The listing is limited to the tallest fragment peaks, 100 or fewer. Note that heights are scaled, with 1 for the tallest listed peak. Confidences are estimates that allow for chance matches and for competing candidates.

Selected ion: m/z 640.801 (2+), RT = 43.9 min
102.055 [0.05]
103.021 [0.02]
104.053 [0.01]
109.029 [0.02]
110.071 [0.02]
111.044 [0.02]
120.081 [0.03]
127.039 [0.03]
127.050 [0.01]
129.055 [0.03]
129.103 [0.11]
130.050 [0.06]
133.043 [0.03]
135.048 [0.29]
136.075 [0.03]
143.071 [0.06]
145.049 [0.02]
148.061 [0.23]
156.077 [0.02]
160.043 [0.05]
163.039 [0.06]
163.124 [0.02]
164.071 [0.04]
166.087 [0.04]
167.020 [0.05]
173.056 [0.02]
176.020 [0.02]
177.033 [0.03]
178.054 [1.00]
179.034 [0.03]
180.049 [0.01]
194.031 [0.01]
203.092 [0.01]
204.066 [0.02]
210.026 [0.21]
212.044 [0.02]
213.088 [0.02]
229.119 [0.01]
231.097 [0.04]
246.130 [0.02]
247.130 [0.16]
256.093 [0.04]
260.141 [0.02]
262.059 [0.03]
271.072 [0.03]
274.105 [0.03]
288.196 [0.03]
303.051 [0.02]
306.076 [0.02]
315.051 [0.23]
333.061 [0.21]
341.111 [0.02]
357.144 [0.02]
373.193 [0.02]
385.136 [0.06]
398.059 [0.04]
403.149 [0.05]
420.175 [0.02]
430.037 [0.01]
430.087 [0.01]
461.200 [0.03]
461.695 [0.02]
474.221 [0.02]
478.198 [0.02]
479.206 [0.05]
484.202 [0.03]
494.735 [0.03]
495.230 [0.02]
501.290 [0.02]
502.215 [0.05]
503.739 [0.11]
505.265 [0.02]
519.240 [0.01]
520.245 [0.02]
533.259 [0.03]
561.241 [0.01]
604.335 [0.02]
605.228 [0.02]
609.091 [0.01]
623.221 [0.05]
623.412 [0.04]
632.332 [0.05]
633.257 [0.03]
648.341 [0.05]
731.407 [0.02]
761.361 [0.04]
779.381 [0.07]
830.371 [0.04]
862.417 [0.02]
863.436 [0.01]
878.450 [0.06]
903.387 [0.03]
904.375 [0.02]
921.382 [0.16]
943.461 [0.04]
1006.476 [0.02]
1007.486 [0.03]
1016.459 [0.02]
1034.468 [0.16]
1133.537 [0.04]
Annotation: [(148.061, "y1"), (1034.468, "b9"), (247.130, "y2"), (921.382, "b8"), (779.381, "y6"), (130.050, "y1-H2O"), (385.136, "b4-H2O"), (878.450, "y7"), (403.149, "b4"), (648.341, "y5"), (102.055, "immonium E"), (502.215, "b5"), (256.093, "b3-H2O"), (1133.537, "b10"), (274.105, "b3"), (133.043, "immonium C(cam)"), (533.259, "int. MKC(+57.02)I"), (484.202, "b5-H2O"), (461.200, "b8++"), (1007.486, "y8"), (633.257, "b6"), (501.290, "int. KC(+57.02)IV"), (1006.476, "a9"), (373.193, "int. C(+57.02)IV"), (1016.459, "b9-H2O"), (173.056, "b2"), (420.175, "int. MKC(+57.02)"), (520.245, "y4"), (474.221, "a5"), (229.119, "y2-H2O"), (104.053, "immonium M"), (519.240, "int. VMKC(+57.02)")]
Interpretation: GDTEVMKC(+57.02)IVE
ID confidence: 99%
Modified residues: carbamidomethylation on C8; Formula: C52H89N13O20S2; Theoretical neutral mass: 1279.5788 Da; Share of listed intensity explained: 30%; Bonds covered: 9 of 10; From protein: Chromogranin-A (CHGA, P10645); Species: Homo sapiens

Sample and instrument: Derived from Homo sapiens. Lysates: urea lysis, methanol/chloroform peptide extraction; supernatants acidified. Reduction/alkylation, Oasis HLB SPE. Nano-LC C18 (Poroshell 50 cm), 95 min gradient, Orbitrap Exploris 480 DDA, stepped HCD. No protease digestion was performed before the peptides were measured. The experiment used Orbitrap Exploris 480 as its mass spectrometer.